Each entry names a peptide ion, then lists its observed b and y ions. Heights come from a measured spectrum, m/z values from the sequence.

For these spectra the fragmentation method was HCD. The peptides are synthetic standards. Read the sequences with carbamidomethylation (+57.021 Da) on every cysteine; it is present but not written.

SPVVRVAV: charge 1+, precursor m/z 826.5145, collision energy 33
- 539.330|100 (b5)
- 284.160|70 (b3)
- 709.436|57 (b7)
- 638.398|46 (b6)
- 383.229|26 (b4)
- 185.092|16 (b2)

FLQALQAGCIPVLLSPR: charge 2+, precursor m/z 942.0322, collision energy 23
- 1111.629|100 (y10)
- 781.493|90 (y7)
- 1182.666|73 (y11)
- 1310.725|71 (y12)
- 359.204|69 (y3)
- 1102.571|50 (b10)
- 772.435|44 (b7)
- 573.340|40 (b5)
- 1524.861|30 (b14)
- 701.398|29 (b6)
- 460.255|28 (b4)
- 811.956|23 (y15++)
- 272.172|22 (y2)
- 1054.608|21 (y9)
- 585.372|20 (y5)
- 1423.809|20 (y13)
- 389.218|17 (b3)
- 894.577|17 (y8)
- 989.487|16 (b9)
- 472.288|16 (y4)
- 1494.846|14 (y14)
- 829.457|13 (b8)
- 1298.693|12 (b12)
- 1611.893|8 (b15)
- 1411.777|8 (b13)
- 261.160|4 (b2)
- 712.408|3 (y13++)
- 556.318|3 (y10++)
- 655.866|2 (y12++)
- 868.498|1 (y16++)
- 175.119|1 (y1)
- 747.927|1 (y14++)

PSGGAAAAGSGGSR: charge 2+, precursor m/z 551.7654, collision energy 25
- 591.284|100 (y7)
- 583.283|89 (b8)
- 733.359|83 (y9)
- 1005.471|79 (y13)
- 441.209|79 (b6)
- 918.439|48 (y12)
- 662.322|46 (y8)
- 520.247|45 (y6)
- 185.092|35 (b2)
- 370.172|31 (b5)

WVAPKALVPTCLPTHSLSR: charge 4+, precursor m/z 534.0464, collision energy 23
- 634.824|100 (y11++)
- 423.552|55 (y11+++)
- 616.677|48 (y17+++)
- 649.700|14 (y18+++)
- 865.529|12 (b8)
- 286.155|12 (b2)
- 766.461|10 (b7)
- 433.268|10 (b8++)
- 797.426|8 (y7)
- 592.998|8 (y16+++)
- 586.298|6 (y10++)
- 684.359|6 (y12++)
- 383.734|5 (b7++)
- 535.774|4 (y9++)
- 399.217|3 (y7++)
- 357.192|3 (b3)
- 456.575|2 (y12+++)
- 560.647|2 (y15+++)
- 776.419|2 (y14++)
- 740.901|2 (y13++)
- 462.267|2 (y4)
- 300.167|1 (y5++)
- 586.984|1 (b16+++)
- 840.467|1 (y15++)
- 653.377|1 (b6)
- 455.759|1 (y8++)
- 910.510|1 (y8)
- 700.374|1 (y6)
- 1070.541|1 (y9)
- 175.119|1 (y1)

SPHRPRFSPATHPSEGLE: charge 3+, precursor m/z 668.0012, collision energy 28
- 686.355|100 (b12++)
- 631.293|35 (y6)
- 148.060|19 (y1)
- 871.430|10 (b16++)
- 617.826|9 (b11++)
- 842.919|5 (b15++)
- 261.145|5 (y2)
- 927.972|4 (b17++)
- 778.397|4 (b14++)
- 447.209|3 (y4)
- 185.092|2 (b2)
- 318.166|2 (y3)